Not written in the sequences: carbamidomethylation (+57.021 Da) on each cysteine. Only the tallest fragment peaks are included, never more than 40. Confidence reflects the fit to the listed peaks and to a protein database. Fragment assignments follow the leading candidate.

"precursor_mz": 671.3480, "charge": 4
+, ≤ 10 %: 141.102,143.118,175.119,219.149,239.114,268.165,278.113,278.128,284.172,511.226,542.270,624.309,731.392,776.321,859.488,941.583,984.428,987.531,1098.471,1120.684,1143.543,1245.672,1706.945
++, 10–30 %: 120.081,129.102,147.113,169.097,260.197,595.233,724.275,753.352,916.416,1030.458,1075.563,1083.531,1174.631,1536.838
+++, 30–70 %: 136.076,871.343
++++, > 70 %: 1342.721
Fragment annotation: 147.113: y1, 284.172: y2, 1120.684: y10, 1536.838: y14, 1706.945: y16, 776.321: b7, 129.102: y1-H2O, 219.149: a2, 120.081: immonium F
Assignment: VFNNDADLSGITEDAPLKLSQAVHK [high]
Formula: C117H188N32O40; Monoisotopic mass: 2681.3661 Da; Mass error: -1.2 ppm; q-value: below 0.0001; Protein match: Alpha-1-antiproteinase (Serpina1, P17475); Protein positions: 329-353; Organism: Rattus norvegicus

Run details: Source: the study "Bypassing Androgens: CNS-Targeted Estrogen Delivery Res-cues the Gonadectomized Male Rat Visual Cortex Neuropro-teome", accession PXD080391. Organism of origin: Rattus norvegicus. The sample: strain: Brown Norway; material: visual cortex; treatment: orchiectomy. Proteins were proteolysed with trypsin. The peptides were measured on Orbitrap Exploris 480.